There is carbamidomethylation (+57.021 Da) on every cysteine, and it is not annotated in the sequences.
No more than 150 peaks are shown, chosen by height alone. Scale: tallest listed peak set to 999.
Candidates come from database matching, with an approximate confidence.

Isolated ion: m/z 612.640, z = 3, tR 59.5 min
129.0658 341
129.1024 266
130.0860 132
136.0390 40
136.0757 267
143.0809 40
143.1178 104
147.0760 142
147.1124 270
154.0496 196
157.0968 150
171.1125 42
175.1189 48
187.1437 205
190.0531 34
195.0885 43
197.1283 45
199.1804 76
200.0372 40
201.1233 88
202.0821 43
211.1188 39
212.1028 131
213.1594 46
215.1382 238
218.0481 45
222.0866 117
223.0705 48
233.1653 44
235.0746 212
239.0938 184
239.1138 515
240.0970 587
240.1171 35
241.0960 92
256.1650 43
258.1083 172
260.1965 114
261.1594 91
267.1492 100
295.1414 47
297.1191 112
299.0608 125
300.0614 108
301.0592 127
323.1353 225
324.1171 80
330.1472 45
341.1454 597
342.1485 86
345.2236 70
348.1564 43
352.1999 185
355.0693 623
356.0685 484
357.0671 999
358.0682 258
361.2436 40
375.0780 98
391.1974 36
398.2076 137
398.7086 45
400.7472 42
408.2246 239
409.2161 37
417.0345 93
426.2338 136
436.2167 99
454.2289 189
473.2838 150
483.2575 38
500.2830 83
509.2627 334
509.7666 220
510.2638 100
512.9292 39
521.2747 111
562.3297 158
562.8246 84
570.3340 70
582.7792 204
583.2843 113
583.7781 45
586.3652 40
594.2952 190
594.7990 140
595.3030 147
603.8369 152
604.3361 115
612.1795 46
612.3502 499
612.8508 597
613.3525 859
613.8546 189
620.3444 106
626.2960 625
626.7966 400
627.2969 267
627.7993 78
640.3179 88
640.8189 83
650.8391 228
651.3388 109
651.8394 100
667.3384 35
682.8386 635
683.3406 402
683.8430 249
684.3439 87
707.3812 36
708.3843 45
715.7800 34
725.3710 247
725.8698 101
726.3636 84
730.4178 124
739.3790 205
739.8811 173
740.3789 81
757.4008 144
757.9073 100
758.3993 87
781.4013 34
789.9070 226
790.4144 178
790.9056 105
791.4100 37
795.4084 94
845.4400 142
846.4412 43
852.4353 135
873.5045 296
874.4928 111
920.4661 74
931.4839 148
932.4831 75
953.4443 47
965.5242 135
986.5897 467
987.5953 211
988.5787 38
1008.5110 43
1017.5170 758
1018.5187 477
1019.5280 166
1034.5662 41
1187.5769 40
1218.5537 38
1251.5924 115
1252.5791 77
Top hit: EQTLISM[Oxidation]PYHVCTLK
Est. probability: 99%
Mods: oxidation on M7
Monoisotopic mass: 1834.8957 Da
Backbone bonds with an ion: 13 of 14
Protein: Translocation protein SEC63 homolog (SEC63, Q9UGP8)
Protein positions: 660-674
Order taken from the database: E1-Q2
Ion assignments:
129.1024: y1-H2O
130.0860: y1-NH3
136.0757: imm(Y)
147.1124: y1
240.0970: b2-H2O
258.1083: b2
260.1965: y2
330.1472: internal ISM[Oxidation]-H2O
341.1454: b3-H2O
342.1485: b3-H2O isotope
348.1564: internal ISM[Oxidation]
361.2436: y3
454.2289: b4-H2O
509.2627: y8++
509.7666: y8++ isotope
510.2638: y8++ 2nd isotope
521.2747: y4
582.7792: y9++
583.2843: y9++ isotope
594.2952: y10-CH4SO++
594.7990: y10-CH4SO++ isotope
595.3030: y10-CH4SO++ 2nd isotope
620.3444: y5
626.2960: y10++
626.7966: y10++ isotope
627.2969: y10++ 2nd isotope
627.7993: y10++ 3rd isotope
650.8391: y11-CH4SO++
651.3388: y11-CH4SO++ isotope
651.8394: y11-CH4SO++ 2nd isotope
682.8386: y11++
683.3406: y11++ isotope
683.8430: y11++ 2nd isotope
684.3439: y11++ 3rd isotope
707.3812: y12-CH4SO++
739.3790: y12++
739.8811: y12++ isotope
740.3789: y12++ 2nd isotope
757.4008: y6
757.9073: y13-CH4SO++
758.3993: y6 isotope
789.9070: y13++
790.4144: y13++ isotope
920.4661: y7
1017.5170: y8
1018.5187: y8 isotope
1019.5280: y8 2nd isotope
1251.5924: y10

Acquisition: Species of origin: Homo sapiens. The sample: strain: U2OS; treatment: hydroxyurea; time: 2 h; extract: His10-SUMO-2 conjugate purification (denaturing). Proteins were subjected to digestion with trypsin. Fragmentation: HCD.